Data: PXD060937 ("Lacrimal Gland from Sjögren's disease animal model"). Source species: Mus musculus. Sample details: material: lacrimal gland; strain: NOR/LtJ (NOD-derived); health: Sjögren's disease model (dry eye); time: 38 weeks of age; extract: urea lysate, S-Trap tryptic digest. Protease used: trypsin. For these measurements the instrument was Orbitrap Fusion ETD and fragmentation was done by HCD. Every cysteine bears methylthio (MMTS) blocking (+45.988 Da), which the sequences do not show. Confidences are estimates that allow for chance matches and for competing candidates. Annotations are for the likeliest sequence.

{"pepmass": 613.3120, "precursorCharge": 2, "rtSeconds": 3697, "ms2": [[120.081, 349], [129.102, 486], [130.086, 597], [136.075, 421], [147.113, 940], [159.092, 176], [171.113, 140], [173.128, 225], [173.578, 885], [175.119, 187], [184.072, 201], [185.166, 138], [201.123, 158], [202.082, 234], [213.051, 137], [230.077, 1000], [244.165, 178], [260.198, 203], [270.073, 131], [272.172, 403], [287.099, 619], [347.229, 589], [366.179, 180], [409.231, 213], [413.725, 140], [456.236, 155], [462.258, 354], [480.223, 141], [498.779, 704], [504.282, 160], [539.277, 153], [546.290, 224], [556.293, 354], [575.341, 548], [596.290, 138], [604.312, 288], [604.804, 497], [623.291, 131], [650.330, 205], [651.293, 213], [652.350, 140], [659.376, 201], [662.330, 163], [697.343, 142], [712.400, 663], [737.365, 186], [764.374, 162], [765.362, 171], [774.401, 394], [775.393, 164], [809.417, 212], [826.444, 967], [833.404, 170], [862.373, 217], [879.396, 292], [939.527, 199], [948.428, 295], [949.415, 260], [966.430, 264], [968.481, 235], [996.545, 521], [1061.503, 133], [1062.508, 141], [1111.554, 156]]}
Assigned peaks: 147.113 = y1, 260.198 = y2, 347.229 = y3, 462.258 = y4, 575.341 = y5, 712.400 = y6, 826.444 = y7, 413.725 = y7^2+, 939.527 = y8, 996.545 = y9, 498.779 = y9^2+, 556.293 = y10^2+, 230.077 = b2, 287.099 = b3, 651.293 = b6, 764.374 = b7, 879.396 = b8, 966.430 = b9, 129.102 = y1-H2O, 130.086 = y1-NH3, 809.417 = y7-NH3, 213.051 = b2-NH3, 270.073 = b3-NH3, 862.373 = b8-NH3, 948.428 = b9-H2O, 1061.503 = b10-H2O, 202.082 = a2, 623.291 = a6, 604.312 = precursor-H2O^2+, 604.804 = precursor-NH3^2+, 171.113 = int GL, 173.128 = int SL-CO, 201.123 = int SL, 366.179 = int HLD, 480.223 = int NHLD, 1062.508 = b10-H2O isotope
Candidates, best first:
1. NDGLNHLDSLK 0.99
Theoretical neutral mass: 1224.6099 Da
Precursor mass error: -0.3 ppm
Share of listed intensity explained: 67%
Cleavage: one end was not made by the enzyme
Residues the ladder does not order: none